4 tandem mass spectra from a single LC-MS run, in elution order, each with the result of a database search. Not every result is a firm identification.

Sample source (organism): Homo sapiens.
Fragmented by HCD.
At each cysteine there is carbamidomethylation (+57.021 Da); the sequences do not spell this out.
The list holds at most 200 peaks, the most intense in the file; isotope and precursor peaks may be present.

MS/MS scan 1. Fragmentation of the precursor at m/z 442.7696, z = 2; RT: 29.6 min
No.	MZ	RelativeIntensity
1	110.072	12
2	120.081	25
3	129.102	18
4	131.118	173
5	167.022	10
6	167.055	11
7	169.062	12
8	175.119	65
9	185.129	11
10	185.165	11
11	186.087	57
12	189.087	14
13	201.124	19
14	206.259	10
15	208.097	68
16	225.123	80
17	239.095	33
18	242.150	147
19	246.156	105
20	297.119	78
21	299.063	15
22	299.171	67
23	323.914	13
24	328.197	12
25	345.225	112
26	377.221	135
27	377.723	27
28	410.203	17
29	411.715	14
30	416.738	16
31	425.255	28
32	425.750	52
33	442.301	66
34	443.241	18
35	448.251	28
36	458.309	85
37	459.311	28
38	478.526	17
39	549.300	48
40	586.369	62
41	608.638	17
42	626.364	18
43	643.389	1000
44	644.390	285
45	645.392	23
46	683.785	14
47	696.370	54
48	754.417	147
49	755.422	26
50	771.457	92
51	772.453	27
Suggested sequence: LQGQLVAR
How sure: 0.99
Calculated monoisotopic mass: 883.5240 Da
Share of listed intensity explained: 66%
Neutral mass: 883.525 Da
Stretches of unproven order: L1-Q2
Matched peaks: 175.119 -> y1, 186.087 -> int(QG), 225.123 -> b2-NH3, 242.150 -> b2, 246.156 -> y2, 299.171 -> b3, 328.197 -> y3-NH3, 345.225 -> y3, 410.203 -> b4-NH3, 458.309 -> y4, 459.311 -> y4 iso1, 586.369 -> y5, 626.364 -> y6-NH3, 643.389 -> y6, 644.390 -> y6 iso1, 645.392 -> y6 iso2, 754.417 -> y7-NH3, 755.422 -> y7-NH3 iso1

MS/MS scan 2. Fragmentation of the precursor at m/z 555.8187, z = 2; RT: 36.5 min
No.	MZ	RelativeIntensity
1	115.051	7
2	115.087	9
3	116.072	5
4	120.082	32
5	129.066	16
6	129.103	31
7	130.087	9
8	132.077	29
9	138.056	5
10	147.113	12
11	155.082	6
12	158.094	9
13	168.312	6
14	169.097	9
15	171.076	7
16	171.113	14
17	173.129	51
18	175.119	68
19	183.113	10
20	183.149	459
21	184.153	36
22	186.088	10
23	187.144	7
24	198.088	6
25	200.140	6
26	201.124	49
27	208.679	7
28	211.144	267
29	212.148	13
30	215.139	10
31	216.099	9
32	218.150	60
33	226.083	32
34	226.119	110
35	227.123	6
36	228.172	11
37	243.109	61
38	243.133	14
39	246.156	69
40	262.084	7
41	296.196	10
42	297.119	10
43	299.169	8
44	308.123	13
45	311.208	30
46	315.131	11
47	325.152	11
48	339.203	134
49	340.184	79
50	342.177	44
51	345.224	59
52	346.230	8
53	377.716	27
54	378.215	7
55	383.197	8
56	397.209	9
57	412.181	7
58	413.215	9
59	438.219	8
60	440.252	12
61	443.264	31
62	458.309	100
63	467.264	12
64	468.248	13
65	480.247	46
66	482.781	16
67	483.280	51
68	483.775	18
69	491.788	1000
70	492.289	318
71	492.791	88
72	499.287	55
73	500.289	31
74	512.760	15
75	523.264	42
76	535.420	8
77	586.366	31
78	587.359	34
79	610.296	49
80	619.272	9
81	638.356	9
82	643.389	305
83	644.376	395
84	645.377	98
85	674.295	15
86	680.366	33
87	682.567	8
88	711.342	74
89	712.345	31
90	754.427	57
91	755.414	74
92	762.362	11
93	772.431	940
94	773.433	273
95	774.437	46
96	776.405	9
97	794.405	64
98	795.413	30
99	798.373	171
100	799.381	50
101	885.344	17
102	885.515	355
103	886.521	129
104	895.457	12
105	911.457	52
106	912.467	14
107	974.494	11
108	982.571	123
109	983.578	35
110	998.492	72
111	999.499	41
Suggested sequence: GAPLQGQ(+0.98)LVAR
How sure: 0.55
Close rivals: GAPLQ(+0.98)GQLVAR, probability 0.40
Positional isomers that this scan does not fully resolve.
Neutral mass: 1109.623 Da
Matched peaks, assuming the first: 129.066 -> b2, 158.094 -> y1-NH3, 169.097 -> int(AP), 171.113 -> int(VA), 175.119 -> y1, 183.149 -> int(PL-CO), 184.153 -> int(PL-CO) iso1, 186.088 -> int(QG), 211.144 -> int(PL), 212.148 -> int(PL) iso1, 215.139 -> int(Q(+0.98)L-CO), 226.119 -> b3, 227.123 -> b3 iso1, 243.133 -> int(Q(+0.98)L), 246.156 -> y2, 311.208 -> a4, 315.131 -> int(QGQ(+0.98)), 339.203 -> b4, 345.224 -> y3, 346.230 -> y3 iso1, 443.264 -> y8++, 458.309 -> y4, 467.264 -> b5, 483.280 -> y9-NH3++, 491.788 -> y9++, 492.289 -> y9++ iso1, 492.791 -> y9++ iso2, 587.359 -> y5, 638.356 -> int(PLQGQ(+0.98)L), 644.376 -> y6, 645.377 -> y6 iso1, 755.414 -> y7-NH3, 772.431 -> y7, 773.433 -> y7 iso1, 774.437 -> y7 iso2, 885.515 -> y8, 886.521 -> y8 iso1, 982.571 -> y9, 983.578 -> y9 iso1

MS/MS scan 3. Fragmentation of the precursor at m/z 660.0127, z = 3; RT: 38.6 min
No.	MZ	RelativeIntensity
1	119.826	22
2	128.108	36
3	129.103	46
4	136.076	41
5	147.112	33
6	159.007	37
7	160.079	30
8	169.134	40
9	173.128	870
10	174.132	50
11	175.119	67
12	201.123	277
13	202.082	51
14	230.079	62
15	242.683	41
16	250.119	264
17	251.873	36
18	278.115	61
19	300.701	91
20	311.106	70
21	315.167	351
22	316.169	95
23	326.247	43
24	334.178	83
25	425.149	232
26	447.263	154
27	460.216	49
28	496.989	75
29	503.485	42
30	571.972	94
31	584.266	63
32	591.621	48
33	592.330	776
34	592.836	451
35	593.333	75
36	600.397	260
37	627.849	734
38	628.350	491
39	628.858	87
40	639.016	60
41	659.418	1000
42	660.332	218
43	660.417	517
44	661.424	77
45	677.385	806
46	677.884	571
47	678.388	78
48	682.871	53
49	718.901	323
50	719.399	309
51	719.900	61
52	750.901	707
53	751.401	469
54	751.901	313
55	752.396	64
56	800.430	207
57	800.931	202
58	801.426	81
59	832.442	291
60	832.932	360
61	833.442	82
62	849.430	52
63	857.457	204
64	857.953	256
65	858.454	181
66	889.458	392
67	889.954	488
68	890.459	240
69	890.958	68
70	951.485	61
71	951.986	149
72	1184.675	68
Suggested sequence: SINYM(+15.99)VAPVTGNDVGIRR
How sure: 0.90
Calculated monoisotopic mass: 1977.0102 Da
Share of listed intensity explained: 78%
Neutral mass: 1977.016 Da
Stretches of unproven order: S1-I2, P8-D13, V14-R17
Matched peaks: 136.076 -> imm. Y, 173.128 -> a2, 174.132 -> a2 iso1, 175.119 -> y1, 201.123 -> b2, 202.082 -> int(ND-CO), 230.079 -> int(ND), 250.119 -> int(NY-CO), 278.115 -> int(NY), 300.701 -> y5++, 311.106 -> int(YM(+15.99)), 315.167 -> b3, 316.169 -> b3 iso1, 425.149 -> int(NYM(+15.99)), 460.216 -> b4-H2O, 584.266 -> int(PVTGND), 592.330 -> y11++, 592.836 -> y11++ iso1, 593.333 -> y11++ iso2, 600.397 -> y5, 627.849 -> y12++, 628.350 -> y12++ iso1, 660.332 -> b6-CH4SO, 677.385 -> y13++, 677.884 -> y13++ iso1, 678.388 -> y13++ iso2, 718.901 -> y14-CH4SO++, 719.399 -> y14-CH4SO++ iso1, 719.900 -> y14-CH4SO++ iso2, 750.901 -> y14++, 751.401 -> y14++ iso1, 751.901 -> y14++ iso2, 752.396 -> y14++ iso3, 800.430 -> y15-CH4SO++, 800.931 -> y15-CH4SO++ iso1, 801.426 -> y15-CH4SO++ iso2, 832.442 -> y15++, 857.457 -> y16-CH4SO++, 857.953 -> y16-CH4SO++ iso1, 858.454 -> y16-CH4SO++ iso2, 889.458 -> y16++, 889.954 -> y16++ iso1, 890.459 -> y16++ iso2, 890.958 -> y16++ iso3

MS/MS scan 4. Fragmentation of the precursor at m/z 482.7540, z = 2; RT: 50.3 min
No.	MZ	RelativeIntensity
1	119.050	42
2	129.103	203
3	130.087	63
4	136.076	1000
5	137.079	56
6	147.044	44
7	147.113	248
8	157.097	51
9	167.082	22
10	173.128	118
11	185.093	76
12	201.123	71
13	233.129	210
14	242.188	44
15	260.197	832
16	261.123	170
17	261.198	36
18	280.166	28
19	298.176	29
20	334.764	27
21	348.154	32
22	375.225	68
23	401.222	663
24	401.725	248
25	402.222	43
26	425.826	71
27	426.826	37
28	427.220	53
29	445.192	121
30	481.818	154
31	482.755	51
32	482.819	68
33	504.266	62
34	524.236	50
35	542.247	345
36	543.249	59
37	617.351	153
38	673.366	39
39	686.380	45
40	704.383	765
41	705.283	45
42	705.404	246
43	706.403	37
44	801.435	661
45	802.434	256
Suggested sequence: YPSLEDLK
How sure: 0.99
Calculated monoisotopic mass: 963.4913 Da
Share of listed intensity explained: 88%
Neutral mass: 963.493 Da
Stretches of unproven order: none
Matched peaks: 129.103 -> y1-H2O, 130.087 -> y1-NH3, 136.076 -> imm. Y, 137.079 -> imm. Y iso1, 147.113 -> y1, 157.097 -> int(PS-CO), 167.082 -> int(PS-H2O), 173.128 -> int(SL-CO), 185.093 -> int(PS), 201.123 -> int(SL), 233.129 -> a2, 242.188 -> y2-H2O, 260.197 -> y2, 261.123 -> b2, 261.198 -> y2 iso1, 280.166 -> int(PSL-H2O), 298.176 -> int(PSL), 348.154 -> b3, 375.225 -> y3, 401.222 -> y7++, 401.725 -> y7++ iso1, 402.222 -> y7++ iso2, 427.220 -> int(PSLE), 445.192 -> int(SLED), 482.755 -> precursor++, 504.266 -> y4, 542.247 -> int(PSLED), 543.249 -> int(PSLED) iso1, 617.351 -> y5, 704.383 -> y6, 801.435 -> y7, 802.434 -> y7 iso1